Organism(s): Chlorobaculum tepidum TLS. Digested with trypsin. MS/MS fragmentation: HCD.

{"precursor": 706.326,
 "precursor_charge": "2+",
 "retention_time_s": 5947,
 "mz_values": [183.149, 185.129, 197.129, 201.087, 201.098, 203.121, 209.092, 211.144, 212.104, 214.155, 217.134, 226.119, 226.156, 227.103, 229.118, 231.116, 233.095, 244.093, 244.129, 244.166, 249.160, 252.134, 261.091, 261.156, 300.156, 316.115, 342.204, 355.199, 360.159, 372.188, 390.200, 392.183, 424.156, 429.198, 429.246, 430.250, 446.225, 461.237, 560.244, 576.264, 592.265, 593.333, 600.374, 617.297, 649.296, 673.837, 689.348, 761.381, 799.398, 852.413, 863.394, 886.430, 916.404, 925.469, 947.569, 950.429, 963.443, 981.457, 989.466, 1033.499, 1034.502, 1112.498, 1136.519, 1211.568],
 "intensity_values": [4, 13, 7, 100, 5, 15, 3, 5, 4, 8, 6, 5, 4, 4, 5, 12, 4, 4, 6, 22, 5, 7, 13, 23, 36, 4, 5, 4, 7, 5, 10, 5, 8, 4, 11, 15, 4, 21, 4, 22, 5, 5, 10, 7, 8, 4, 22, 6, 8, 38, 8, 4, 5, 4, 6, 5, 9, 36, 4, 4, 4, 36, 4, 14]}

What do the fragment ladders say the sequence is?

A precursor at m/z 706.326 with charge 2+ means a neutral mass of 1410.637 Da.

The y-ion series, read from the C-terminus, with a start of 19.018 (water plus a proton):
y2 261.156: +242.138 = possibly E + L/I, or K + N
y3 390.200: +129.044 = E
y4 461.237: +71.037 = A
y5 576.264: +115.027 = D
y6 689.348: +113.084 = L/I
y7 852.413: +163.065 = Y
y8 981.457: +129.044 = E
y9 1112.498: +131.041 = M
y10 1211.568: +99.070 = V
Final y -> MH+: 200.08 = possibly A + E, or C + P

b series, N-terminal end first, starting from the mass of a proton (1.007):
b2 201.087: +200.080 = possibly A + E, or C + P
b3 300.156: +99.069 = V
b5 560.244: +260.088 = possibly E + M

From these steps alone: [200.080]VMEYLDAE[242.138]. Mass does not tell L from I, so L stands for either.

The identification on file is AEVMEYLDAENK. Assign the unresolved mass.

AE accounts for the 200.080 gap (calc. 200.080).
NK accounts for the 242.138 gap (calc. 242.138).
The whole peptide comes to 1410.634 Da, against 1410.637 measured.

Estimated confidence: 99%
What each peak is: 261.156 is y2, 390.200 is y3, 461.237 is y4, 576.264 is y5, 689.348 is y6, 852.413 is y7, 981.457 is y8, 1112.498 is y9, 1211.568 is y10, 201.087 is b2, 300.156 is b3, 560.244 is b5, 244.129 is y2-NH3, 372.188 is y3-H2O, 963.443 is y8-H2O, 203.121 is internal VM-CO, 229.118 is internal EV, 231.116 is internal VM, 233.095 is internal ME-CO, 244.093 is internal EN, 261.091 is internal ME, 316.115 is internal DAE, 360.159 is internal EVM, 392.183 is internal YLD, 424.156 is internal MEY, 429.198 is internal LDAE